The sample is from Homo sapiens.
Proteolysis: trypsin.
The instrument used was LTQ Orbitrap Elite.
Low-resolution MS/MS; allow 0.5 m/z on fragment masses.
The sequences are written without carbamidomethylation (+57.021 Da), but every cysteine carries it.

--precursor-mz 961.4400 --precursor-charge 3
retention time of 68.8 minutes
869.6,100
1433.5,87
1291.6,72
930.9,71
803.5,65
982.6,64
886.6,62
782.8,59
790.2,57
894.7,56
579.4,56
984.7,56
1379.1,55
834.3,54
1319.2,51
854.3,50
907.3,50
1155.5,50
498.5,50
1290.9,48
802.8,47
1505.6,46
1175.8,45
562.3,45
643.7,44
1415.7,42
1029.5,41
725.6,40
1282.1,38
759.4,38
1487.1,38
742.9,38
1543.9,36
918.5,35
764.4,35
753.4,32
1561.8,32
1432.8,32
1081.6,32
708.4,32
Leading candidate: EAEERDSTEQEEAGPEILSNEHVGAR
ID confidence: probable
Theoretical neutral mass: 2881.2962 Da | Share of listed intensity explained: 30% | Bonds covered: 10 of 25 | Taxon: Homo sapiens | Precursor neutral mass: 2881.298 Da | Order not shown by the fragments: E1-Q10, A13-G14, P15-E16, N20-V23, A25-R26
Fragment matches: 725.6: y14^2+, 782.8: y7, 790.2: y15^2+, 869.6: y8, 894.7: b16^2+, 918.5: b8 or y17^2+, 982.6: y9, 1175.8: b10, 1290.9: b23^2+, 1319.2: b24^2+, 1561.8: b14